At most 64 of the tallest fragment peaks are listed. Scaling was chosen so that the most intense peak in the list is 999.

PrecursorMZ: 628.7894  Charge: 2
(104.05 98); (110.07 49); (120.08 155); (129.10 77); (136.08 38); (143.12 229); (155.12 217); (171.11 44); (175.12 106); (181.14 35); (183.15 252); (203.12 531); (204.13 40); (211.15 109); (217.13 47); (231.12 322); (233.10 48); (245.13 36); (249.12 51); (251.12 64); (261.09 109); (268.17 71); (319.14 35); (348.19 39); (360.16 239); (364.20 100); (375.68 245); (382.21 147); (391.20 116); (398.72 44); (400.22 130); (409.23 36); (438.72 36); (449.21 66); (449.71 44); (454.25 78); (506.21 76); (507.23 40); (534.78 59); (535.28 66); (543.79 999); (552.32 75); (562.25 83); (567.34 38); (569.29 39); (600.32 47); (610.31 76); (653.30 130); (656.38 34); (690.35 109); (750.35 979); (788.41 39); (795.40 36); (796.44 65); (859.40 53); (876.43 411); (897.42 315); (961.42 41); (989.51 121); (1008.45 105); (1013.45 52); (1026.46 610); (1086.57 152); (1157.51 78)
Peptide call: VMEFPFDSER
Assignment confidence: confident, 99%
Monoisotopic mass: 1255.5543 Da
Error: +7.9 ppm
Intensity explained: 49%
Bonds covered: 7 of 9
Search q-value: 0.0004
Observed mass: 1255.564 Da
Order taken from the database: F6-D7, S8-E9
Annotation:
(104.05 98) imm M; (110.07 49) n/a; (120.08 155) imm F; (129.10 77) n/a; (136.08 38) n/a; (143.12 229) n/a; (155.12 217) n/a; (171.11 44) n/a; (175.12 106) y1+; (181.14 35) n/a; (183.15 252) n/a; (203.12 531) a2+; (204.13 40) n/a; (211.15 109) n/a; (217.13 47) internal-FP-CO; (231.12 322) b2+; (233.10 48) internal-ME-CO; (245.13 36) internal-FP; (249.12 51) n/a; (251.12 64) n/a; (261.09 109) internal-ME; (268.17 71) n/a; (319.14 35) n/a; (348.19 39) n/a; (360.16 239) b3+; (364.20 100) n/a; (375.68 245) y6++; (382.21 147) n/a; (391.20 116) y3+; (398.72 44) n/a; (400.22 130) n/a; (409.23 36) n/a; (438.72 36) n/a; (449.21 66) y7++; (449.71 44) n/a; (454.25 78) n/a; (506.21 76) n/a; (507.23 40) b4+; (534.78 59) n/a; (535.28 66) n/a; (543.79 999) n/a; (552.32 75) n/a; (562.25 83) n/a; (567.34 38) n/a; (569.29 39) n/a; (600.32 47) n/a; (610.31 76) n/a; (653.30 130) y5+; (656.38 34) n/a; (690.35 109) n/a; (750.35 979) y6+; (788.41 39) n/a; (795.40 36) n/a; (796.44 65) n/a; (859.40 53) n/a; (876.43 411) n/a; (897.42 315) y7+; (961.42 41) n/a; (989.51 121) n/a; (1008.45 105) y8-H2O+; (1013.45 52) n/a; (1026.46 610) y8+; (1086.57 152) n/a; (1157.51 78) y9+

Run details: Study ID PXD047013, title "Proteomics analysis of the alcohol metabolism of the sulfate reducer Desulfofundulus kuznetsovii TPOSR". Source species: Desulfofundulus sp. TPOSR. Conditions of this sample: strain: TPOSR (DSM 110707); genome: GCF_011393055.1; material: cells; treatment: methanol (20 mM) as electron donor; time: mid-exponential phase. The digestion used trypsin. Fragment spectra were generated by HCD and measured on Orbitrap Exploris 480.